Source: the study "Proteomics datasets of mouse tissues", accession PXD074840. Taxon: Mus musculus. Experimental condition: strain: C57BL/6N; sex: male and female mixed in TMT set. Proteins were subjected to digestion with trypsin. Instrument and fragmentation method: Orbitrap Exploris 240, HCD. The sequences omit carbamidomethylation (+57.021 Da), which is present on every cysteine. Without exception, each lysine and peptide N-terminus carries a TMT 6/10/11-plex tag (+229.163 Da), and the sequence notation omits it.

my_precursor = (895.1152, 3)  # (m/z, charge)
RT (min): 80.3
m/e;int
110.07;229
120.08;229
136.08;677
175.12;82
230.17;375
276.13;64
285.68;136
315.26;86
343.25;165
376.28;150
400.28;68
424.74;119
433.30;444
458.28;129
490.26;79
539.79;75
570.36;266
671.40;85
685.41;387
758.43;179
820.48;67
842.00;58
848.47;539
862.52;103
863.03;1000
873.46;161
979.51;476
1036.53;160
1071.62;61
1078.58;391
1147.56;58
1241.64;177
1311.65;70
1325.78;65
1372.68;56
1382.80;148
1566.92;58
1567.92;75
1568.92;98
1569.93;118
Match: IDLNYMVYMFQYDSTHGK
Certainty: almost certain, 99%
Modifications: only the fixed ones
Calculated mass: 2682.3228 Da
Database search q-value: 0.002
Annotated peaks: y1 at 376.28, y2 at 433.30, y3 at 570.36, y3++ at 285.68, y4 at 671.40, y5 at 758.43, y6 at 873.46, y7 at 1036.53, y9 at 1311.65, b1 at 343.25, b2 at 458.28, b4 at 685.41, b5 at 848.47, b6 at 979.51, b7 at 1078.58, b8 at 1241.64, b9 at 1372.68, y8-NH3 at 1147.56, a1 at 315.26, a5 at 820.48, int FQ at 276.13, H immonium at 110.07, F immonium at 120.08, Y immonium at 136.08, cleaved tag at 230.17